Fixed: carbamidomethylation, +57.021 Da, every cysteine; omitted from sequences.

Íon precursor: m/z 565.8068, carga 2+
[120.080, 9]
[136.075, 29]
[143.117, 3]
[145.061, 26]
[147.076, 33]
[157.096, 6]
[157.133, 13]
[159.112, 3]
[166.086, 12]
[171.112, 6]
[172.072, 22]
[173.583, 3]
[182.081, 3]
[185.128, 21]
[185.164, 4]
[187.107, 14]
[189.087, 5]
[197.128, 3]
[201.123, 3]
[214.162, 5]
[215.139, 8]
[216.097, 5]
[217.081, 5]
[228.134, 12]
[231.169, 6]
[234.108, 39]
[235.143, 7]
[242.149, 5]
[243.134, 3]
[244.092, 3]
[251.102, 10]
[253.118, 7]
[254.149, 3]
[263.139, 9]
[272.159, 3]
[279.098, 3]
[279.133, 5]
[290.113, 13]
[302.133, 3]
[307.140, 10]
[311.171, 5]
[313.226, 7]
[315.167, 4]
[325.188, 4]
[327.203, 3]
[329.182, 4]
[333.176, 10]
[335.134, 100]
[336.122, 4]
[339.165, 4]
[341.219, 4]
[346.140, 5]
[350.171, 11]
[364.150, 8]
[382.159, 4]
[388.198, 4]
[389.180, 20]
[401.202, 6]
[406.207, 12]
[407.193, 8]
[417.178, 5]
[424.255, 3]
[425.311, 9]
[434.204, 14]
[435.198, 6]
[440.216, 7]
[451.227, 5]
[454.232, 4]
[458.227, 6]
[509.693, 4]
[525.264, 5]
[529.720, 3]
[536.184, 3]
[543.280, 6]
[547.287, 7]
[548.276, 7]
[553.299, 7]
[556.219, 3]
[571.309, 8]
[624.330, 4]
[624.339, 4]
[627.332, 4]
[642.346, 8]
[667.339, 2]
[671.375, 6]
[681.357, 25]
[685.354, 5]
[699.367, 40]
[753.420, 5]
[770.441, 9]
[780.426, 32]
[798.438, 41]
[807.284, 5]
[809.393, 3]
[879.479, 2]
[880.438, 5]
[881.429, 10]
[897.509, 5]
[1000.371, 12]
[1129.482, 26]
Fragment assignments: 147.076 y2 +GA, 234.108 y3 +S, 333.176 y4 +V, 157.096 b2 +VG, 228.134 b3 +A, 341.219 b4 +L, 571.309 b6 +TE, 642.346 b7 +A, 699.367 b8 +G, 798.438 b9 +V, 897.509 b10 +V, 216.097 y3-18, 315.167 y4-18, 424.255 b5-18, 553.299 b6-18, 624.339 b7-18, 681.357 b8-18, 780.426 b9-18, 313.226 a4, 671.375 a8, 770.441 a9, 242.149 internal-GAL, 302.133 internal-TEA, 327.203 internal-AGVV
Possible peptides:
#1 VGALTEAGVVSGA, probability 0.99
Calculated monoisotopic mass: 1129.5979 Da | Mass error: +1.0 ppm | Intensity explained: 33% | Backbone bonds with an ion: 9 of 12 | Neutral mass: 1129.599 Da | Order not fixed by the main ion series: V1-G2, T5-E6, G12-A13

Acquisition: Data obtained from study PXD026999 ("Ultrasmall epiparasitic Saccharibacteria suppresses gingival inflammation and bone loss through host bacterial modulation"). This sample is of Schaalia odontolytica origin. Sample conditions: material: cell wall; medium: brain heart infusion (BHI) broth; time: 24 h growth; extract: mutanolysin-released cell wall proteins. The peptides result from digestion with trypsin. The instrument was Orbitrap Fusion.